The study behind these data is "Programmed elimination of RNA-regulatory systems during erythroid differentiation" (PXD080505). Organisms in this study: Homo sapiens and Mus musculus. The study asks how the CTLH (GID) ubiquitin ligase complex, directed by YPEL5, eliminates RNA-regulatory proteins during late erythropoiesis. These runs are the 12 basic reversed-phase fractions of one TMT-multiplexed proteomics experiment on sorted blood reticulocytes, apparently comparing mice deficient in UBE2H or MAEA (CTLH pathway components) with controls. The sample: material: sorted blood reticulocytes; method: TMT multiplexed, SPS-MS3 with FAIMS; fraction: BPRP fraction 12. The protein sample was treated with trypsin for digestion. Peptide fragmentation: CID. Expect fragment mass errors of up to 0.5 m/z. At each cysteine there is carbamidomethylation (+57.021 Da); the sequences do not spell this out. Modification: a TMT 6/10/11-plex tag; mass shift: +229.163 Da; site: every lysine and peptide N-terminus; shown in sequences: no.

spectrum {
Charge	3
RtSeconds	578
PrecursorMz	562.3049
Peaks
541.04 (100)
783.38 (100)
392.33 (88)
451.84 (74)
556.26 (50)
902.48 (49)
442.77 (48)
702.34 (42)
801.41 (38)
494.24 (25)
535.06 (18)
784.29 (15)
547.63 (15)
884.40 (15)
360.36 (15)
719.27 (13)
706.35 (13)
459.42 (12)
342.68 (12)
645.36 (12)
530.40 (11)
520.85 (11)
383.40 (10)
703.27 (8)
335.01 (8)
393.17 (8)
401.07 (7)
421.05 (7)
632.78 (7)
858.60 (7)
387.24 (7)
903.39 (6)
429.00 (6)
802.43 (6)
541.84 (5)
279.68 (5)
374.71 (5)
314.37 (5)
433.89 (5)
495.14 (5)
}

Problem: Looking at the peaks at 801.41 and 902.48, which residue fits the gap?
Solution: With a residue mass of 101.05, threonine (T) matches the gap of 101.07.

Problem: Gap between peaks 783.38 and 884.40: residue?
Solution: The separation is 101.02, consistent with threonine (T) at residue mass 101.05.

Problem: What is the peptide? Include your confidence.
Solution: TQVSGVTPQHM(ox)VR (near certain)

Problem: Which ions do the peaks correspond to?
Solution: 421.05 = y3, 783.38 = y6, 392.33 = y6++, 884.40 = y7, 442.77 = y7++, 520.85 = y9++, 645.36 = b4, 702.34 = b5, 801.41 = b6, 902.48 = b7, 451.84 = b7++, 632.78 = b10++, 706.35 = b11++, 530.40 = a3, 556.26 = precursor-H2O+++, 703.27 = b5 iso1, 784.29 = y6 iso1, 802.43 = b6 iso1, 903.39 = b7 iso1

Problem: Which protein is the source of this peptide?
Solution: Interferon-stimulated gene 20 kDa protein (Isg20, Q9JL16, Mus musculus), residues 54 to 66.